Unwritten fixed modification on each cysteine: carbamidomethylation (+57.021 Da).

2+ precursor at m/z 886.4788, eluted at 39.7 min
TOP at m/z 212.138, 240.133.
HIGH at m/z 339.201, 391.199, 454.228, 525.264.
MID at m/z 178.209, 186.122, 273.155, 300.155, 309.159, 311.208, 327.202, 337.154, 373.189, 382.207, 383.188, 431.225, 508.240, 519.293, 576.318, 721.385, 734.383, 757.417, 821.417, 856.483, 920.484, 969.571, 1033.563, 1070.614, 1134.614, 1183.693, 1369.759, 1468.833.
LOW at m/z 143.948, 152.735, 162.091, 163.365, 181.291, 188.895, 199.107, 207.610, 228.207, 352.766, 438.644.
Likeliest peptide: (+26.02)-NVVDAITLVSASGKPM(+15.99)K
Probability correct: 85%
Other candidates: something unlisted [15%]
Calculated monoisotopic mass: 1770.9550 Da
Share of listed intensity explained: 86%
Bond coverage: 12 of 16
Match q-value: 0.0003
Protein match: Isoleucine--tRNA ligase (ileS, A5FM29)
Neutral mass: 1770.943 Da
Residues the ladder does not order: N1-V2, A11-S12, P15-K17
Peak assignments: 212.138 a(2), 240.133 b(2), 454.228 b(4), 525.264 b(5), 391.199 y(3), 339.201 b(3), 721.385 b(7)-H2O, 1134.614 y(11), 757.417 y(8)-CH4SO, 1070.614 y(11)-CH4SO, 327.202 y(3)-CH4SO, 821.417 y(8), 1033.563 y(10), 920.484 y(9), 1183.693 y(12)-CH4SO, 856.483 y(9)-CH4SO, 1369.759 y(14)-CH4SO, 186.122 internal GK, 273.155 internal SGK, 1468.833 y(15)-CH4SO, 576.318 y(5), 734.383 y(7), 508.240 b(5)-NH3, 519.293 y(4), 373.189 y(3)-H2O, 969.571 y(10)-CH4SO, 300.155 internal DAI, 311.208 a(3)

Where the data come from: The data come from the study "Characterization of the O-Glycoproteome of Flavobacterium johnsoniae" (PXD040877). Organism of origin: Flavobacterium johnsoniae UW101. Experimental condition: strain: UW101; material: soluble fraction; extract: SDS-PAGE gel bands, trypsin digest. Enzyme: trypsin. Data were collected on Orbitrap Fusion Lumos.